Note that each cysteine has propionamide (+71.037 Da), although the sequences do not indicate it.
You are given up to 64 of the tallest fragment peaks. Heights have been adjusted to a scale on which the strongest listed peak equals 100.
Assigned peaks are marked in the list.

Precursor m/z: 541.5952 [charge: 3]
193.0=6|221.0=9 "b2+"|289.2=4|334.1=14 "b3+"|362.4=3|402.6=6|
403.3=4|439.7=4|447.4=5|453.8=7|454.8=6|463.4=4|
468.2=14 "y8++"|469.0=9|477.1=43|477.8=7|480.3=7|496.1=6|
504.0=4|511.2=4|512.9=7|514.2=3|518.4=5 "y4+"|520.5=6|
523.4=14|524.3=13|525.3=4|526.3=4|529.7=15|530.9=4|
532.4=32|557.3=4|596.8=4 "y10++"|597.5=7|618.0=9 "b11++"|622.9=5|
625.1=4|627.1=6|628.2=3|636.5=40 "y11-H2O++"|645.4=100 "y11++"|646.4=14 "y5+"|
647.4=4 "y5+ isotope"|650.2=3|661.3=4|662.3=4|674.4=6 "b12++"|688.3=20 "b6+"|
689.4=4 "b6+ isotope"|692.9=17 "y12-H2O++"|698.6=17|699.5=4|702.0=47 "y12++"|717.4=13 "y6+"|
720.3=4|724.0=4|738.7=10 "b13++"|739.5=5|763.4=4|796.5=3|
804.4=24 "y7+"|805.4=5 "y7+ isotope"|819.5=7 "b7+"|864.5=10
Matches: {"GYLPQEMSAQELEK": "99%"}
Modified residues: none
Theoretical neutral mass: 1621.7658 Da
Error: -1.2 ppm
Intensity explained: 53%

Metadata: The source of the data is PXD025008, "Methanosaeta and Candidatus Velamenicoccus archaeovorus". Sample details: run type: fraction series; organism: Methanosaeta and Candidatus Velamenicoccus archaeovorus (enrichment culture); material: cells; medium: methanogenic medium with limonene as carbon source; extract: 10 000 S pellet (10kS cells); fraction: gel slice 10. Digestion protease: trypsin. Which instrument and fragmentation? LTQ Orbitrap Velos and CID. Fragments were measured at unit resolution, so match them within 0.5 m/z.